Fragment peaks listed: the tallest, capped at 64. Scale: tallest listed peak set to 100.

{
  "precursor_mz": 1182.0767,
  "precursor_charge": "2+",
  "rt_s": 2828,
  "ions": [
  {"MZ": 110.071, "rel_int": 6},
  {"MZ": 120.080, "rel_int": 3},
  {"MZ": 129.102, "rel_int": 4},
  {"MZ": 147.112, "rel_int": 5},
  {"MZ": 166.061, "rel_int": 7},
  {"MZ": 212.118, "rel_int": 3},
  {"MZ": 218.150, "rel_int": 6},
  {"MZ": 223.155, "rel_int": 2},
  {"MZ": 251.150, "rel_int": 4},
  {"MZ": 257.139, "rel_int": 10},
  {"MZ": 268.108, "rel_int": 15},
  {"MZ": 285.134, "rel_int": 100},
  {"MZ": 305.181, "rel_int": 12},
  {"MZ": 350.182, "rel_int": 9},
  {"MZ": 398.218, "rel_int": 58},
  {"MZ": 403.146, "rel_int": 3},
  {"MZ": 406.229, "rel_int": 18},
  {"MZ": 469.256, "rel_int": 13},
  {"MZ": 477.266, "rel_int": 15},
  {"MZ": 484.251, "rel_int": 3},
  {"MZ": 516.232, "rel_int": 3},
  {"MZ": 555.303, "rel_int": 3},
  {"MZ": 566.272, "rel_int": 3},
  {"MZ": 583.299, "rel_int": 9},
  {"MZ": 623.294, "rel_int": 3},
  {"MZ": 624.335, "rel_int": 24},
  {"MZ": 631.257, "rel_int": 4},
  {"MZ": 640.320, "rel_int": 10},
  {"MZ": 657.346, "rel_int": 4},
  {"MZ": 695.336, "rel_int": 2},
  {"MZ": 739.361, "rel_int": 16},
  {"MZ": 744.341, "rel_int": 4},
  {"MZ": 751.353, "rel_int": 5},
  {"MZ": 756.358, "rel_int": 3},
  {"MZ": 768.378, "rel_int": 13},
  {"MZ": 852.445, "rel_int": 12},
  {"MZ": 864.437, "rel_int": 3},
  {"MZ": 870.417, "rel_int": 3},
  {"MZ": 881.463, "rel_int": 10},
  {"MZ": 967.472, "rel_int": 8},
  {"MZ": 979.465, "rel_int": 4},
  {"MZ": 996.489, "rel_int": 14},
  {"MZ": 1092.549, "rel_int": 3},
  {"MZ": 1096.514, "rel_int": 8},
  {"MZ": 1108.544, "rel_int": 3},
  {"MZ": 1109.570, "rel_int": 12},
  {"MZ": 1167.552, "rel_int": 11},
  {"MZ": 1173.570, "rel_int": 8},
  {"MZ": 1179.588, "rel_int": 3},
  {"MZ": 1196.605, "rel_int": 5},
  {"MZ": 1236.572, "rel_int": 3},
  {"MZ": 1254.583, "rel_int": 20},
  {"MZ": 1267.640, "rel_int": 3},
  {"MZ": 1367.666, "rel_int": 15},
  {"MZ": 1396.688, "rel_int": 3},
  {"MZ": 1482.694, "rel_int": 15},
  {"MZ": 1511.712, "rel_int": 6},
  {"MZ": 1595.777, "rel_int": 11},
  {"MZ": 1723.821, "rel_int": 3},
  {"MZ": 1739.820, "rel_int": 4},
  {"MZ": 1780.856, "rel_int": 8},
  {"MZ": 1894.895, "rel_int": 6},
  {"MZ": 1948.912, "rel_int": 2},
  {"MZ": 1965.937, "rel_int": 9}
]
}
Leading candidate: FHIANGQLDLSAEDIDFATSAK [very high, 99%]
Mods: none; Molecular formula: C104H159N27O36; Calculated mass: 2362.1441 Da; Precursor error: -2.2 ppm; Share of listed intensity explained: 91%; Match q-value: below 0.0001; Species: Prevotella intermedia; Observed mass: 2362.139 Da
Labelled peaks: 147.11 y1, 218.15 y2, 305.18 y3, 406.23 y4, 477.27 y5, 624.34 y6, 739.36 y7, 852.45 y8, 967.47 y9, 1096.51 y10, 1167.55 y11, 1254.58 y12, 1367.67 y13, 1482.69 y14, 1595.78 y15, 1780.86 y17, 1894.90 y18, 1965.94 y19, 1108.54 y21(2+), 285.13 b2, 398.22 b3, 469.26 b4, 583.30 b5, 640.32 b6, 768.38 b7, 881.46 b8, 996.49 b9, 1109.57 b10, 1196.61 b11, 1267.64 b12, 1396.69 b13, 1511.71 b14, 756.36 b14(2+), 1739.82 b16, 870.42 b16(2+), 979.47 b18(2+), 129.10 y1-H2O, 1236.57 y12-H2O, 1948.91 y19-NH3, 566.27 b5-NH3, 623.29 b6-NH3, 751.35 b7-NH3, 864.44 b8-NH3, 1092.55 b10-NH3, 1179.59 b11-NH3, 257.14 a2, 555.30 a5, 1173.57 prec-NH3(2+), 223.16 internal HI-CO, 251.15 internal HI, 403.15 internal SAED, 110.07 H immonium, 120.08 F immonium

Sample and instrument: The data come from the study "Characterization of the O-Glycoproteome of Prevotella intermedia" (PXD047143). The sample originates from Prevotella intermedia ATCC 25611 = DSM 20706. The sample: strain: ATCC 25611. Protease: trypsin. Mass spectrometer: Orbitrap Fusion Lumos.